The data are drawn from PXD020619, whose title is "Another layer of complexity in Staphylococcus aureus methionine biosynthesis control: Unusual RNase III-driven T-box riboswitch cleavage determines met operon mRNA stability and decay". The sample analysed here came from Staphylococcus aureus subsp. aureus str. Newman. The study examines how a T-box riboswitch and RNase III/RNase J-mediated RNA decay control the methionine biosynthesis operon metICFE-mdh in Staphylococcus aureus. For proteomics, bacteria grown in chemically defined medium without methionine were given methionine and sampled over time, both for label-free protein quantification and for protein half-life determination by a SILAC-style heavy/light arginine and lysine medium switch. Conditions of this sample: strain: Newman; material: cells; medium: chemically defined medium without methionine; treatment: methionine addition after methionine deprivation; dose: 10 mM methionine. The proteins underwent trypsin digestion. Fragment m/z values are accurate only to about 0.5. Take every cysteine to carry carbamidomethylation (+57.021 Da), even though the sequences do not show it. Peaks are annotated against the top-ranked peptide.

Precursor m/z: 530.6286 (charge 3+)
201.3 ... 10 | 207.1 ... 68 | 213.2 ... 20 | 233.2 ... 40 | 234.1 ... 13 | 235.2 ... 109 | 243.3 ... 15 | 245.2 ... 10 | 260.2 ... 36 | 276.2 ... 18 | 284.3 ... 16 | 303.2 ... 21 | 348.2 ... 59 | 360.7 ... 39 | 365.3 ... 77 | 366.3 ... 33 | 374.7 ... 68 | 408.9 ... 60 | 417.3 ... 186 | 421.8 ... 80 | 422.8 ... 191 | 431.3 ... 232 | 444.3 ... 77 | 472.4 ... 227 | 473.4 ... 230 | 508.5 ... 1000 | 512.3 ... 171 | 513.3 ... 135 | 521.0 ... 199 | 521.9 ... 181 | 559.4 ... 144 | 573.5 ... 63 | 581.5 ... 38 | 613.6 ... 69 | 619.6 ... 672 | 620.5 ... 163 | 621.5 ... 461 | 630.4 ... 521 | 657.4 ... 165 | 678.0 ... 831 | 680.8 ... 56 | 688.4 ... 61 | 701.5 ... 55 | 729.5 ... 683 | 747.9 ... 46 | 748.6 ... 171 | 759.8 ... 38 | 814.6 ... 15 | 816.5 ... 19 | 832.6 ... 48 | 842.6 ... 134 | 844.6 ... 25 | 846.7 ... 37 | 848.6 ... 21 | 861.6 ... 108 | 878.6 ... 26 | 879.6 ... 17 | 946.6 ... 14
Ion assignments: 444.3 is y4 | 559.4 is y5 | 630.4 is y6 | 729.5 is y7 | 365.3 is y7++ | 842.6 is y8 | 421.8 is y8++ | 260.2 is b2 | 748.6 is b6 | 861.6 is b7 | 431.3 is b7++ | 844.6 is b7-NH3
Ranking:
1. MKQFNVLVADPISK (prob. 0.99)
Mods: none
Elemental formula: C72H120N18O20S
Theoretical neutral mass: 1588.8647 Da
Precursor error: -0.5 ppm
Protein match: D-3-phosphoglycerate dehydrogenase (serA, A0A0H3KDB7)
Protein's organism: Staphylococcus aureus
Measured neutral mass: 1588.864 Da
Order not shown by the fragments: M1-K2, Q3-V6, P11-K14